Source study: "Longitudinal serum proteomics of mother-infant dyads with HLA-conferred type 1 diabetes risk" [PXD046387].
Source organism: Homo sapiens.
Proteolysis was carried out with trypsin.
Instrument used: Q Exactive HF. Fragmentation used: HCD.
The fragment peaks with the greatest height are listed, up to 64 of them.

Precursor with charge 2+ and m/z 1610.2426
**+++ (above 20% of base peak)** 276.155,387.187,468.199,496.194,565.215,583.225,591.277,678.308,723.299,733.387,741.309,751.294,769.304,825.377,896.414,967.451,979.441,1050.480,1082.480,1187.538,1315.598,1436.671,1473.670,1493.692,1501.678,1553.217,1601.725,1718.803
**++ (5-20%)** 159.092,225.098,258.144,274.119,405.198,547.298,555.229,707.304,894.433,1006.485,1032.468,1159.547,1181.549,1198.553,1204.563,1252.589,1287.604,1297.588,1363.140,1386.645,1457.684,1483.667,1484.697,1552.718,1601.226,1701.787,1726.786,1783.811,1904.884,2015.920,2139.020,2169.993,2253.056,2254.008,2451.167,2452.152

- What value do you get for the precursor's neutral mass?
  Computed: 3218.471 Da. Method: (m/z − 1.00728) × 2.

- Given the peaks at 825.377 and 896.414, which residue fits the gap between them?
  That is a gap of 71.037, so it matches alanine (A) (residue mass 71.037).

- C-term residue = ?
  K = lysine.

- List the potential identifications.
  DGWHSWPIAHQWPQGPSAVDAAFSWEEK, high, 99%

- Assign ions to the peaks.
  159.092 = imm. W, 225.098 = internal HS, 258.144 = y2-18, 274.119 = internal SW, 276.155 = y2, 387.187 = y3-18, 405.198 = y3, 468.199 = a4, 496.194 = b4, 547.298 = internal PIAHQ, 555.229 = a5, 565.215 = b5-18, 583.225 = b5, 591.277 = y4, 678.308 = y5, 741.309 = a6, 751.294 = b6-18, 769.304 = b6, 825.377 = y6, 896.414 = y7, 967.451 = y8, 979.441 = b8, 1032.468 = b9-18, 1050.480 = b9, 1082.480 = y9, 1159.547 = a10, 1181.549 = y10, 1187.538 = b10, 1252.589 = y11, 1287.604 = a11, 1297.588 = b11-18, 1315.598 = b11, 1436.671 = y13, 1483.667 = b12-18, 1493.692 = y14, 1501.678 = b12, 1552.718 = y27^2, 1553.217 = y27^2+i, 1601.226 = precursor-18^2, 1601.725 = precursor-17^2, 1701.787 = y16-17, 1718.803 = y16, 1726.786 = b14, 1783.811 = b15, 1904.884 = y17, 2015.920 = y18-17, 2169.993 = y19, 2451.167 = y22, 2452.152 = y22+i